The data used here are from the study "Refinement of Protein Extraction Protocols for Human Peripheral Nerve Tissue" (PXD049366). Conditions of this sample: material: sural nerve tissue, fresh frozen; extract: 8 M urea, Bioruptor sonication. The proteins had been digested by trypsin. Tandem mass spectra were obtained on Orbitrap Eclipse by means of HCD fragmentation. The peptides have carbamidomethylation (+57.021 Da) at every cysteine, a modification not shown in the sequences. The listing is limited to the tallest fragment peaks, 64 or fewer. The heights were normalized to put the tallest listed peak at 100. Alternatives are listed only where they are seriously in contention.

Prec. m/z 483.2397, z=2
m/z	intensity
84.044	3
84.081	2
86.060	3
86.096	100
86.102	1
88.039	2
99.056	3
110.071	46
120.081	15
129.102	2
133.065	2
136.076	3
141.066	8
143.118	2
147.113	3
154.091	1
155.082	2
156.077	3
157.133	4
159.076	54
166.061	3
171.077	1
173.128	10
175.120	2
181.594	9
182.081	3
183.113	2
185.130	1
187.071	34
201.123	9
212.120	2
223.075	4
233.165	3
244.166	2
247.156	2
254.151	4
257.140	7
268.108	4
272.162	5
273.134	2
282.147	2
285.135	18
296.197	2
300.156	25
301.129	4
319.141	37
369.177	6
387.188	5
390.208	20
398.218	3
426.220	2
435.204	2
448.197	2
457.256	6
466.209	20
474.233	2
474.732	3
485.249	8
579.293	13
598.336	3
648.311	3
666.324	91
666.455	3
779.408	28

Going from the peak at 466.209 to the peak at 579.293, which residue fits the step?
A difference of 113.084 is observed; it matches leucine or isoleucine (L/I), residue mass 113.084.

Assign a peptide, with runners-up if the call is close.
DAISIFHY, very strong

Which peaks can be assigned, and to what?
86.096 [immonium L/I]; 666.324 [y5]; 159.076 [a2]; 110.071 [immonium H]; 319.141 [y2]; 187.071 [b2]; 779.408 [y6]; 300.156 [b3]; 466.209 [y3]; 390.208 [y6 2+]; 285.135 [internal-FH]; 120.081 [immonium F]; 579.293 [y4]; 173.128 [internal-IS-CO]; 201.123 [internal-IS]; 485.249 [internal-SIFH]; 257.140 [internal-FH-CO]; 369.177 [b4-H2O]; 272.162 [a3]; 387.188 [b4]; 301.129 [y2-H2O]; 157.133 [internal-AI-CO]; 136.076 [immonium Y]; 398.218 [internal-IFH]; 648.311 [y5-H2O]; 182.081 [y1]; 88.039 [a1]; 282.147 [b3-H2O]; 474.233 [precursor-H2O 2+]; 183.113 [internal-IS-H2O]; 448.197 [y3-H2O]; 185.130 [internal-AI]

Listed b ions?
b2, b3 and b4.

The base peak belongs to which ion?
Assignment for m/z 86.096: immonium L/I, i.e. the immonium ion of leucine or isoleucine.

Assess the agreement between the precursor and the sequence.
The error is -0.6 ppm, given a calculated m/z of 483.2400.